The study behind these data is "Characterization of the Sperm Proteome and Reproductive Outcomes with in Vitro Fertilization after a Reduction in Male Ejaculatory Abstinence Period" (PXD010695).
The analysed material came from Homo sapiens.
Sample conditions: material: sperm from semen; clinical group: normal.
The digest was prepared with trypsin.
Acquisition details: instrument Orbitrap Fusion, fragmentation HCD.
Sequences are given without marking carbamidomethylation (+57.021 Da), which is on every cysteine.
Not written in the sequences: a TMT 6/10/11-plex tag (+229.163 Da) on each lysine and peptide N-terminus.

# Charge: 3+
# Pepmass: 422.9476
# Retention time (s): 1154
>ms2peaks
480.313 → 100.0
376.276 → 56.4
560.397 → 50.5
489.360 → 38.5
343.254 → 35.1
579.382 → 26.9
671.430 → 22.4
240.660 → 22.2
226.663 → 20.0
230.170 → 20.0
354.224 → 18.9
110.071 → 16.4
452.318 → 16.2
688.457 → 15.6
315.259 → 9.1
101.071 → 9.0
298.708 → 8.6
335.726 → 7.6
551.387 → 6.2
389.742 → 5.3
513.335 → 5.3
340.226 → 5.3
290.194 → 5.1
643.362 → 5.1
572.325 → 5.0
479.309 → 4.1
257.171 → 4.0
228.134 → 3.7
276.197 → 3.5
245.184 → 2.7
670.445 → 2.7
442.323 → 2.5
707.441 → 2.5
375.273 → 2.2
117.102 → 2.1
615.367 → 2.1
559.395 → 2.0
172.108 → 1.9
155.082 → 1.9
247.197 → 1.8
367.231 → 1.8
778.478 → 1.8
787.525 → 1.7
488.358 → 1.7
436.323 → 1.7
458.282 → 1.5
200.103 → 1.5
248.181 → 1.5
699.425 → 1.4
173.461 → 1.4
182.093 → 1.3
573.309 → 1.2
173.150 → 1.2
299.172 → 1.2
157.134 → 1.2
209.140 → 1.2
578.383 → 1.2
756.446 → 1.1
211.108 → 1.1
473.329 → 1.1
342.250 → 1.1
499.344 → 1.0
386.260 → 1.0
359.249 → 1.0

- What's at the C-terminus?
  That is lysine (K).

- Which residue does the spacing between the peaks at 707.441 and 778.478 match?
  The residue mass of alanine (A) is 71.037, which matches the gap of 71.037.

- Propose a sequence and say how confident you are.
  LHVQALK (prob. 0.99)

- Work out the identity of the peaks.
  immonium Q 101.071, immonium H 110.071, internal QA-CO 172.108, internal QA 200.103, internal VQ 228.134, tag ion 230.170, b2++ 240.660, y2++ 245.184, b3++ 290.194, internal VQA 299.172, a1 315.259, b1 343.254, b4++ 354.224, y1-NH3 359.249, y1 376.276, b5++ 389.742, a2 452.318, b2 480.313, y2 489.360, a3 551.387, y3 560.397, b3 579.382, y4-H2O 670.445, y4-NH3 671.430, y4 688.457, b4 707.441, b5 778.478, y5 787.525

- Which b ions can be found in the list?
  b1, b2, b3, b4 and b5.

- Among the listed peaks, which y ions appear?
  y1, y2, y3, y4 and y5.

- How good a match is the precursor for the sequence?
  The calculated m/z is 422.9481, so the error is -1.2 ppm.

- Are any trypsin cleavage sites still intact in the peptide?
  There are none.